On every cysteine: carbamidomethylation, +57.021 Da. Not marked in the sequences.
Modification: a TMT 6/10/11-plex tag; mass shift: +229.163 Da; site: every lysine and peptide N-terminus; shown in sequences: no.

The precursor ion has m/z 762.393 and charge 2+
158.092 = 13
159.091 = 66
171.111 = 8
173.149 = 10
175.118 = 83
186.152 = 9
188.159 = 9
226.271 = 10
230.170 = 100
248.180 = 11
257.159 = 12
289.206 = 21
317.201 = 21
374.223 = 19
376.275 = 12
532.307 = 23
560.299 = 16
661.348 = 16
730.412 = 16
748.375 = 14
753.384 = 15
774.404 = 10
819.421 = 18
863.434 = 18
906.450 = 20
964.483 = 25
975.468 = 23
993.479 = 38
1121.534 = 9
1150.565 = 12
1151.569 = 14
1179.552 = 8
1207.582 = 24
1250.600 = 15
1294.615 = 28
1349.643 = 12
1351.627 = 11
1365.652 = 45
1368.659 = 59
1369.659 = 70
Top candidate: SGWTSASSWAVR (high)
Mods: only the fixed ones
Taxon: Homo sapiens
Order not fixed by the main ion series: none
What each peak is:
175.12  y(1)
863.43  y(8)
964.48  y(9)
1150.57  y(10)
1207.58  y(11)
317.20  b(1)
374.22  b(2)
560.30  b(3)
661.35  b(4)
748.38  b(5)
819.42  b(6)
906.45  b(7)
993.48  b(8)
1179.55  b(9)
1250.60  b(10)
158.09  y(1)-17
257.16  y(2)-17
975.47  b(8)-18
289.21  a(1)
532.31  a(3)
1151.57  a(9)
753.38  precursor-18^2
171.11  AV internal
159.09  imm(W)
230.17  tag ion

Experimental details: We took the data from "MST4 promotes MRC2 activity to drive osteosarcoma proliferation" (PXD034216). Sample source (organism): Homo sapiens. The sample: strain: SaOS-2; material: osteosarcoma cells; tmt mix: MST4 overexpression and empty vector control, three replicates each. Cleaved with trypsin. Instrument: Orbitrap Fusion; fragmentation: HCD.